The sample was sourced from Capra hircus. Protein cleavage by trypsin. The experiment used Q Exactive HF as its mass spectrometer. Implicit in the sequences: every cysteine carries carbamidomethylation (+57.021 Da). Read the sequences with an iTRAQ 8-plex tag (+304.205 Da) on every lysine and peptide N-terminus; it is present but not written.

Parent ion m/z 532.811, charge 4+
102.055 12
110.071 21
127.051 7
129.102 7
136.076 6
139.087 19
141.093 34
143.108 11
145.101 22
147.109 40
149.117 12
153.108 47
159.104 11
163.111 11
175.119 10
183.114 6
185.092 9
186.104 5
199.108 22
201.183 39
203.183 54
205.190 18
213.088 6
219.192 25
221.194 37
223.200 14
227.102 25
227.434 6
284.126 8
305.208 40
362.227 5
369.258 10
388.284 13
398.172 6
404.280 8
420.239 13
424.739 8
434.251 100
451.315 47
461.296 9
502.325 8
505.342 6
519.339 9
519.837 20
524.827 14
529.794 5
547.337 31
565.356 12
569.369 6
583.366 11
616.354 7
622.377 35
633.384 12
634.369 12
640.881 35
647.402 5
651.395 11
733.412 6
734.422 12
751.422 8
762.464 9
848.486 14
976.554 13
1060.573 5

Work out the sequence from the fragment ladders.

A precursor at m/z 532.811 with charge 4+ means a neutral mass of 2127.215 Da.

We read the y series from the C-terminus, starting from water plus a proton (19.018):
y1 451.315: +432.297 = K(+304.21)
y2 565.356: +114.041 = N
y3 622.377: +57.021 = G
y4 751.422: +129.045 = E
Between the last y ion and the whole peptide (MH+): 1376.80 = unidentified residues

b series, reading in from the N-terminus, initial value a proton (1.007):
b1 434.251: +433.244 = E with the terminal +304.21
b2 547.337: +113.086 = L/I
b3 634.369: +87.032 = S

Joining the ladders at b 634.369 and y 751.422: 743.44 = unidentified residues

What the steps support is ELS[gap 743.44]EGNK; they leave the rest open. L stands for leucine or isoleucine, which have the same mass.

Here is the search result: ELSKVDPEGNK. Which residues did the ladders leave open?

Gap 743.44 -> K[+304.2054]VDP (743.448)
Whole peptide: calculated 2127.230 Da, measured 2127.215.

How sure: 0.99
Marked peaks: 434.251 -> b_1 | 451.315 -> y_1 | 305.208 -> tag ion | 640.881 -> b_6^2+ | 622.377 -> y_3 | 547.337 -> b_2 | 524.827 -> b_4-18^2+ | 565.356 -> y_2 | 102.055 -> imm. E | 634.369 -> b_3 | 583.366 -> b_5^2+ | 519.339 -> a_2 | 751.422 -> y_4 | 424.739 -> y_5^2+ | 616.354 -> b_3-18 | 733.412 -> y_4-18 | 647.402 -> internal KVD